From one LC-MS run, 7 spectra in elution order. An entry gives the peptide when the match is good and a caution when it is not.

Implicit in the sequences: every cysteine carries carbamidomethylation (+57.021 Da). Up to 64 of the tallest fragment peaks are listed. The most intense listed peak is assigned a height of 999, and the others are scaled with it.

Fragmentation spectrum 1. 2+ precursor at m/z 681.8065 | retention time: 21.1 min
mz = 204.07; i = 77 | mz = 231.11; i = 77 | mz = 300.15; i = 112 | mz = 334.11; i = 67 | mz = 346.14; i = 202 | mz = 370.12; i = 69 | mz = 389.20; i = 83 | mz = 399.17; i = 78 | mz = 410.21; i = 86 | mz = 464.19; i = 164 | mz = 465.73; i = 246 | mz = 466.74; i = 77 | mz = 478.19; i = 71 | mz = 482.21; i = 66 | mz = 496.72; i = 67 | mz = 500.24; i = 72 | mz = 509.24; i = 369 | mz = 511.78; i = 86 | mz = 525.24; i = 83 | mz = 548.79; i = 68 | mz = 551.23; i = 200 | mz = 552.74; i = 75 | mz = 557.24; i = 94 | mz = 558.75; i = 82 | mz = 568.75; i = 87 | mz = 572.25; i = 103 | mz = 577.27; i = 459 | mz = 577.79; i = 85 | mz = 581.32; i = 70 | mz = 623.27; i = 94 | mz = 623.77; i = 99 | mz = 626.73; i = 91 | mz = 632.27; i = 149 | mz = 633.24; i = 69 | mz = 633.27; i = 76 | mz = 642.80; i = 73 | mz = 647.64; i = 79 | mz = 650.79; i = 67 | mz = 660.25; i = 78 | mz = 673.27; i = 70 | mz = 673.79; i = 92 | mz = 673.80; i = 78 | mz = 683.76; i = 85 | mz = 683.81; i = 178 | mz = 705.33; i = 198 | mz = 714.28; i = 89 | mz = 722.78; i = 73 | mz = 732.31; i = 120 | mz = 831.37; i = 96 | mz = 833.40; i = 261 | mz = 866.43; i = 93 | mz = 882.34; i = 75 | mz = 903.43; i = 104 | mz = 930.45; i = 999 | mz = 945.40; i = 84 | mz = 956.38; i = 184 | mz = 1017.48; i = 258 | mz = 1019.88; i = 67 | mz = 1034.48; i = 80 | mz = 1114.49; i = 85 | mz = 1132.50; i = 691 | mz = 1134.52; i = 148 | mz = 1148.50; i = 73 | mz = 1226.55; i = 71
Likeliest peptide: VMDSPQQICER
Match probability: 99%
Modifications: only the fixed ones | Monoisotopic mass: 1361.6068 Da | Protein match: 26S proteasome non-ATPase regulatory subunit 5 (PSMD5, Q16401)
Assigned peaks: 231.11 = b2; 334.11 = int MDS; 346.14 = b3; 464.19 = y3; 465.73 = y7++; 500.24 = y8-H2O++; 509.24 = y8++; 577.27 = y4; 623.27 = y10-H2O++; 623.77 = y10-NH3++; 632.27 = y10++; 705.33 = y5; 833.40 = y6; 930.45 = y7; 1017.48 = y8; 1114.49 = y9-H2O; 1132.50 = y9

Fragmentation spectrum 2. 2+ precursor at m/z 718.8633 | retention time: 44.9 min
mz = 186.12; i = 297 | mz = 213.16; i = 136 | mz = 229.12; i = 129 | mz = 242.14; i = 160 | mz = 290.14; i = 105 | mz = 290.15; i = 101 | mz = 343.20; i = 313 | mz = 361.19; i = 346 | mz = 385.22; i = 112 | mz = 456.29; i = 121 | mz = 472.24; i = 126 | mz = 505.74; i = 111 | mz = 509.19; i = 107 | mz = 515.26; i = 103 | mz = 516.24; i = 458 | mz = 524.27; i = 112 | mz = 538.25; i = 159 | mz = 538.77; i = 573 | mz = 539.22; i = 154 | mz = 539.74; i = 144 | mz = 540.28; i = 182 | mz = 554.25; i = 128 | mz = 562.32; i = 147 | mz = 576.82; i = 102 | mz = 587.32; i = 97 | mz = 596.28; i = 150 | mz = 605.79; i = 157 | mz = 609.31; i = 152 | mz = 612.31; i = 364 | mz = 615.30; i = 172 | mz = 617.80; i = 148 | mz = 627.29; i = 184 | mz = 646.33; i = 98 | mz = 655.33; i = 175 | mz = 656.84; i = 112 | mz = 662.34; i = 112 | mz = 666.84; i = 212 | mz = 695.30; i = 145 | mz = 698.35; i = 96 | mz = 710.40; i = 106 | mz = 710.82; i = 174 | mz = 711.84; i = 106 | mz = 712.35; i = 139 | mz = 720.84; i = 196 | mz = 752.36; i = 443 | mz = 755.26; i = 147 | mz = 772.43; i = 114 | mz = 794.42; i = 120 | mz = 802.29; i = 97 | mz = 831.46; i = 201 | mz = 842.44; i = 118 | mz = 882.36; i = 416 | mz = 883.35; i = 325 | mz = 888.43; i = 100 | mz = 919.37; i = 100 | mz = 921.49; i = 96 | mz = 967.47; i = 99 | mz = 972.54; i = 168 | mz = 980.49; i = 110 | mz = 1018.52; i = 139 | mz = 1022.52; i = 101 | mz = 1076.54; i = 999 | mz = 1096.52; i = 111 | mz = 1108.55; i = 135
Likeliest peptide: NVFPNLHVPEDR
Match probability: 80%
Runners-up: something else 20%
Assigned peaks: 186.12 = a2; 361.19 = b3; 516.24 = y4; 538.77 = y9++; 612.31 = y10++; 615.30 = y5; 752.36 = y6; 921.49 = b8; 1076.54 = y9

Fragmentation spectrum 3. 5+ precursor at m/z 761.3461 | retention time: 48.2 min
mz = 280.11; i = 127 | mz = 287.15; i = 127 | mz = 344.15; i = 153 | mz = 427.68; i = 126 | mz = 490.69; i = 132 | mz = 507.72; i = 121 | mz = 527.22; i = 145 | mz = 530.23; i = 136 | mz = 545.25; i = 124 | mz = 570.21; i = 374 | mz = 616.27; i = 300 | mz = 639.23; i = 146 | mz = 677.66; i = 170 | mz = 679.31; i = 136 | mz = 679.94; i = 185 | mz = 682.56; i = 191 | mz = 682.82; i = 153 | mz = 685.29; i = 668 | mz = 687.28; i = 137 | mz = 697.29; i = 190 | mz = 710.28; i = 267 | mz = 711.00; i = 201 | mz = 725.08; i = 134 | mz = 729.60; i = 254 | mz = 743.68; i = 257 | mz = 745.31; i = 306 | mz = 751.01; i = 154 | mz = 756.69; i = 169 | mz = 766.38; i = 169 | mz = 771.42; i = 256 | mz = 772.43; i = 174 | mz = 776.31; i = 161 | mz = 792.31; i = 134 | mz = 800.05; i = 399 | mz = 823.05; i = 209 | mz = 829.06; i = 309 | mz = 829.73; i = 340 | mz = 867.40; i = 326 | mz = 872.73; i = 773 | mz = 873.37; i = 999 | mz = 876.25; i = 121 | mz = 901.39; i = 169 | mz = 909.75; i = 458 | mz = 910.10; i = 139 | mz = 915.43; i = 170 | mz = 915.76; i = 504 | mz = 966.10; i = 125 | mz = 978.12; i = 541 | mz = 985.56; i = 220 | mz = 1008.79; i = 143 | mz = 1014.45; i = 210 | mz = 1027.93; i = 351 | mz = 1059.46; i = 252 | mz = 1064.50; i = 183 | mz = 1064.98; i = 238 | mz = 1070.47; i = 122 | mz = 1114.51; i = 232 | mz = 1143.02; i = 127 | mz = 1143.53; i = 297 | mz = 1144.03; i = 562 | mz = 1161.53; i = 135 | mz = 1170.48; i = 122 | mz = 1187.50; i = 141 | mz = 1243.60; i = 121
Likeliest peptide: ASQGGTNEQWQMSLGTSEDHQHFTCTIWRPQGK
Match probability: 90%
Modifications: only the fixed ones | Monoisotopic mass: 3801.7012 Da | Protein match: Myeloid-derived growth factor (MYDGF, Q969H8)
Assigned peaks: 344.15 = b4; 616.27 = b7; 745.31 = b8; 771.42 = y6; 800.05 = y20+++; 829.06 = y21+++; 872.73 = y22+++; 873.37 = b9; 915.43 = y23+++; 915.76 = y23+++ iso1; 985.56 = y8; 1059.46 = b10; 1114.51 = y18++; 1143.02 = y19++; 1143.53 = y19++ iso1; 1144.03 = y19++ iso2; 1170.48 = b11-NH3; 1187.50 = b11

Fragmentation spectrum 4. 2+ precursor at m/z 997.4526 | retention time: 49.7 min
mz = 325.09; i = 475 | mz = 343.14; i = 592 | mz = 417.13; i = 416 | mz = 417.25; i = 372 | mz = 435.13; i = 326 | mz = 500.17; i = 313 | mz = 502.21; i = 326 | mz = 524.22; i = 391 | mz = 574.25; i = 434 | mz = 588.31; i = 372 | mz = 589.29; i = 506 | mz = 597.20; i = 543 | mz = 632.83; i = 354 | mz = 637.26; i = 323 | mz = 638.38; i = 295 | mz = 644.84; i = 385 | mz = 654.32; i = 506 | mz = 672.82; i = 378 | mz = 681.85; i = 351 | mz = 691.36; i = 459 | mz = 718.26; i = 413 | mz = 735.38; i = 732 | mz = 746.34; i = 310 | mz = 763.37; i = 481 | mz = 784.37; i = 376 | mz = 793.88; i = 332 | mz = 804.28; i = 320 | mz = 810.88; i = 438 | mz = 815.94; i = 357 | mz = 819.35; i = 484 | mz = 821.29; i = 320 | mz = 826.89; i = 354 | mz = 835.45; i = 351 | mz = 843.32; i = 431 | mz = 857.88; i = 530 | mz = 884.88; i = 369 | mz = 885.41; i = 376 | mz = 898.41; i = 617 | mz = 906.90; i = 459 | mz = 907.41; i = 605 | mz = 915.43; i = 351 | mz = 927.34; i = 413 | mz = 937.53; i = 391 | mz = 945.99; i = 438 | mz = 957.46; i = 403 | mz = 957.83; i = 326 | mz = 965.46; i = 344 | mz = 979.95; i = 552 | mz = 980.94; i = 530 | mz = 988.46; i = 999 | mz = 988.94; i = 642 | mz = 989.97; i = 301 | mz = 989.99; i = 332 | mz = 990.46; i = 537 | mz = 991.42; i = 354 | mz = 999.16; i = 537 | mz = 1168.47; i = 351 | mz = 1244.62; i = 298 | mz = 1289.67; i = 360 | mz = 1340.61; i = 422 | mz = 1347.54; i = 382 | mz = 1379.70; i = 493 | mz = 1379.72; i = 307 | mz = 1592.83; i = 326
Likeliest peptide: PTHVNVSVVM[+15.9949]AEVDGTCY
Match probability: 50%
Runners-up: something else 50%
Assigned peaks: 500.17 = y4; 597.20 = y5-H2O; 681.85 = b13-NH3++; 735.38 = b7; 826.89 = b16++; 843.32 = y7; 898.41 = y16++; 965.46 = p-CH4SO++; 988.46 = p-H2O++; 988.94 = p-NH3++; 1379.70 = b13

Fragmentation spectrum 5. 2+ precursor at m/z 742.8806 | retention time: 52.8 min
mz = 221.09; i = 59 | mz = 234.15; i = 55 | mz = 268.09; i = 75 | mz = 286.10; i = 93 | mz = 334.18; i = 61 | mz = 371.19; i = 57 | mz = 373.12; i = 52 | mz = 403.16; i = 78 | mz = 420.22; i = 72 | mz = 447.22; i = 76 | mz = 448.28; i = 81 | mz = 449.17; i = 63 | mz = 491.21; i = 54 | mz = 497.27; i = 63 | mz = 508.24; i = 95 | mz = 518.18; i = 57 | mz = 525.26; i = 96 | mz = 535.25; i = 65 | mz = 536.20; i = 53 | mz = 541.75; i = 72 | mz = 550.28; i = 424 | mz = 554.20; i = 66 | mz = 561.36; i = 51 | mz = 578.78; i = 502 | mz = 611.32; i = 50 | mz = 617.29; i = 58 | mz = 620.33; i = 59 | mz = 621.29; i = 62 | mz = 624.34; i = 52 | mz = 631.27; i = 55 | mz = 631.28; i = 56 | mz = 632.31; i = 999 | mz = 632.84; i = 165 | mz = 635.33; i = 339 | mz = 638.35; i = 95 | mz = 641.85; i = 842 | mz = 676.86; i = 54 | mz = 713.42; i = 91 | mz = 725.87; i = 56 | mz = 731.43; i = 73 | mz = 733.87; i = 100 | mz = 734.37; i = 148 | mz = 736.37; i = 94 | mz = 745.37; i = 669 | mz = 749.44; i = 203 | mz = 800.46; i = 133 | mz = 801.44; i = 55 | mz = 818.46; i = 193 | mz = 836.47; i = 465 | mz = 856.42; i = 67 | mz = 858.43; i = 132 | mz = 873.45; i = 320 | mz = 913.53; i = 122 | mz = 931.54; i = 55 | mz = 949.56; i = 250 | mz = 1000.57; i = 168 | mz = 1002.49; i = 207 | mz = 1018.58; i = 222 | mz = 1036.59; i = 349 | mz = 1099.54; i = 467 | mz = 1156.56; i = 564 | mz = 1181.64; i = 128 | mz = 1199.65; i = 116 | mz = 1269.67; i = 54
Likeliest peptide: DST[-18.0106]YSLSSTLTLSK
Match probability: 40%
Runners-up: DSTYS[-18.0106]LSSTLTLSK 25%; D[-18.0106]STYSLSSTLTLSK 10%; DS[-18.0106]TYSLSSTLTLSK 10%
Positional isomers that this scan does not fully resolve.
Assigned peaks under the best match: 234.15 = y2; 268.09 = b3-H2O; 286.10 = b3; 447.22 = int T[-18.0106]YSL; 448.28 = y4; 449.17 = b4; 536.20 = b5; 561.36 = y5; 631.27 = b6-H2O; 632.84 = y12-H2O++; 641.85 = y12++; 731.43 = y7-H2O; 733.87 = p-H2O++; 734.37 = p-NH3++; 749.44 = y7; 818.46 = y8-H2O; 836.47 = y8; 931.54 = y9-H2O; 949.56 = y9; 1018.58 = y10-H2O; 1036.59 = y10; 1181.64 = y11-H2O; 1199.65 = y11

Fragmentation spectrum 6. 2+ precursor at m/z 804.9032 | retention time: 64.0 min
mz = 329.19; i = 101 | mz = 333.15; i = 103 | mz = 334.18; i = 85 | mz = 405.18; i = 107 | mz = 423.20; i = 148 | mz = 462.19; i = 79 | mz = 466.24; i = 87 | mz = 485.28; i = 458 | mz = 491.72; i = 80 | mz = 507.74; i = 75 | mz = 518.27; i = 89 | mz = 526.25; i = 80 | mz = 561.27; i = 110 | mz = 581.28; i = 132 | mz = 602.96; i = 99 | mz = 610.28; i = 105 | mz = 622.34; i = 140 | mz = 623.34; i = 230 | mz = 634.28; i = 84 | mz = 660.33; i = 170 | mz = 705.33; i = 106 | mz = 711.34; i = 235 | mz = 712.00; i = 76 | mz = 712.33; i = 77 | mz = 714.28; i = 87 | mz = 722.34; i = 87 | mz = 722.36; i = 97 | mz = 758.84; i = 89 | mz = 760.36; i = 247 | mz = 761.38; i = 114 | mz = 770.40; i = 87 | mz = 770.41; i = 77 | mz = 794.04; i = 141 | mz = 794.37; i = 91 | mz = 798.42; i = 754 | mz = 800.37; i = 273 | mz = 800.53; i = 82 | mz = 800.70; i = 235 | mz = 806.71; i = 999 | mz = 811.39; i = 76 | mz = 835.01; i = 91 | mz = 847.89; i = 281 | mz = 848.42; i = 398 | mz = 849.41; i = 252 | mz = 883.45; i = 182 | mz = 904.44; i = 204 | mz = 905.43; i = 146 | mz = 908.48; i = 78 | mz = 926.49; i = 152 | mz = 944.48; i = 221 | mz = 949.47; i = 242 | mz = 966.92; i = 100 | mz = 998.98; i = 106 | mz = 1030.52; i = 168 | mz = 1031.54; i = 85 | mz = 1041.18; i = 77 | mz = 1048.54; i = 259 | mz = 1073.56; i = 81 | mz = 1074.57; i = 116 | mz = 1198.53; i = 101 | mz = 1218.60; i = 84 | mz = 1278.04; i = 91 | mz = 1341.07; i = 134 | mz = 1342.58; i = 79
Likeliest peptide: GFQEVVTPN[+0.9840]IFNSR
Match probability: 50%
Runners-up: GFQEVVTPNIFN[+0.9840]SR 30%; something else 20%
Positional isomers that this scan does not fully resolve.
Assigned peaks under the best match: 333.15 = b3; 462.19 = b4; 660.33 = b6; 761.38 = b7; 848.42 = y7; 949.47 = y8; 1030.52 = y9-H2O; 1048.54 = y9

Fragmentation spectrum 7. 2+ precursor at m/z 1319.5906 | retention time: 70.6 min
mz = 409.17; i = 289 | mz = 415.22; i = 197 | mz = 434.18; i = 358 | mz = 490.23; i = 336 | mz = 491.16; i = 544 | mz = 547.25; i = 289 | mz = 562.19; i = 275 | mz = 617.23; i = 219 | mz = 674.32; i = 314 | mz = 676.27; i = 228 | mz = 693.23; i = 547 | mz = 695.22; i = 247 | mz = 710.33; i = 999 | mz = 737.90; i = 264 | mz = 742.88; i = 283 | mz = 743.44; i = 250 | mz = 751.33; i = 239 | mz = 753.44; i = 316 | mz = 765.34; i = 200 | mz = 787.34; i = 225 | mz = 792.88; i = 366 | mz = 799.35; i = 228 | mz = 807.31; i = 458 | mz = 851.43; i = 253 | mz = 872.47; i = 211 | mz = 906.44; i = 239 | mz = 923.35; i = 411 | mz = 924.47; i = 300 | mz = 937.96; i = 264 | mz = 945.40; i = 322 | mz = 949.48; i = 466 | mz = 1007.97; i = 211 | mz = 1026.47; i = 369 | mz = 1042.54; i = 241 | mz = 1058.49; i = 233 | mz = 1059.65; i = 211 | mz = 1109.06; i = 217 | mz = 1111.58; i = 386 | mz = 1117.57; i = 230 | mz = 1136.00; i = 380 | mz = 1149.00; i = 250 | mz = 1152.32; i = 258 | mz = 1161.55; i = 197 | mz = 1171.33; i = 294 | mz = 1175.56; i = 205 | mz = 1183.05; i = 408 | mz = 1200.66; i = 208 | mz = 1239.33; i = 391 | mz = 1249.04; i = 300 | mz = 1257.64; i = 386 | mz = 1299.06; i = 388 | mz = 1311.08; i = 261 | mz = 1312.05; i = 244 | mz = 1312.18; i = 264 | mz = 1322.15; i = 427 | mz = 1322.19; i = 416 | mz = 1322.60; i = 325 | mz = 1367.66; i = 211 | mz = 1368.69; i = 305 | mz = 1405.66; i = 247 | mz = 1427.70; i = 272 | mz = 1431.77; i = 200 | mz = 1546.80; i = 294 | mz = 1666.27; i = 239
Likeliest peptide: unassigned

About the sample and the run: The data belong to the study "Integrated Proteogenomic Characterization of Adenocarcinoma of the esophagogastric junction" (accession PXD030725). The sample was taken from Homo sapiens. Proteins were digested with trypsin. Spectra were acquired on autoflex.